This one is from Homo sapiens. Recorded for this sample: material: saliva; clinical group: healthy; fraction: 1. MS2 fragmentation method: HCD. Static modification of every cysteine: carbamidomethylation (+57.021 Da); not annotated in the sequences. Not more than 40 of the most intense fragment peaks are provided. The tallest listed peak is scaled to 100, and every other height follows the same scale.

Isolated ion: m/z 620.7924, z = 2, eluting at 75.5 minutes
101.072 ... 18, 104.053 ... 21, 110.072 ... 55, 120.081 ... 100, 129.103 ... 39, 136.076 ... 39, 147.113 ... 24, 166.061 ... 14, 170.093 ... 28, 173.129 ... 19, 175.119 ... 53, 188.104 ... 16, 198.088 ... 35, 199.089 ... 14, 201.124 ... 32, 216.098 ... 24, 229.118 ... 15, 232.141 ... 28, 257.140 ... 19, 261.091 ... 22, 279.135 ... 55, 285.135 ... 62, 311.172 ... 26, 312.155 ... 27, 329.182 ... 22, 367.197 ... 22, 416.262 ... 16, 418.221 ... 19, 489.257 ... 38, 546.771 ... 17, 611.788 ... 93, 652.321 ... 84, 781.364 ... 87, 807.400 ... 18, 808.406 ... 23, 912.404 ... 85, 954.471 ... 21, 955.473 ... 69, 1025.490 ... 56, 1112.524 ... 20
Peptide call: QSLMEYAWGR
Reliability: near certain, 99%
Chemical formula: C55H81N15O16S
Calculated monoisotopic mass: 1239.5706 Da
Intensity explained: 59%
Bonds covered: 9 of 9
Taxon: Homo sapiens
Precursor neutral mass: 1239.570 Da
Stretches of unproven order: none
Peak identities:
101.072 ... 18 "a1", 104.053 ... 21 "M immonium", 110.072 ... 55 "none", 120.081 ... 100 "none", 129.103 ... 39 "none", 136.076 ... 39 "Y immonium", 147.113 ... 24 "none", 166.061 ... 14 "none", 170.093 ... 28 "none", 173.129 ... 19 "int(SL-CO)", 175.119 ... 53 "y1", 188.104 ... 16 "a2", 198.088 ... 35 "b2-H2O", 199.089 ... 14 "none", 201.124 ... 32 "int(SL)", 216.098 ... 24 "b2", 229.118 ... 15 "none", 232.141 ... 28 "y2", 257.140 ... 19 "none", 261.091 ... 22 "int(ME)", 279.135 ... 55 "none", 285.135 ... 62 "none", 311.172 ... 26 "b3-H2O", 312.155 ... 27 "b3-NH3", 329.182 ... 22 "b3", 367.197 ... 22 "none", 416.262 ... 16 "none", 418.221 ... 19 "y3", 489.257 ... 38 "y4", 546.771 ... 17 "none", 611.788 ... 93 "p-H2O 2+", 652.321 ... 84 "y5", 781.364 ... 87 "y6", 807.400 ... 18 "none", 808.406 ... 23 "none", 912.404 ... 85 "y7", 954.471 ... 21 "none", 955.473 ... 69 "none", 1025.490 ... 56 "y8", 1112.524 ... 20 "y9"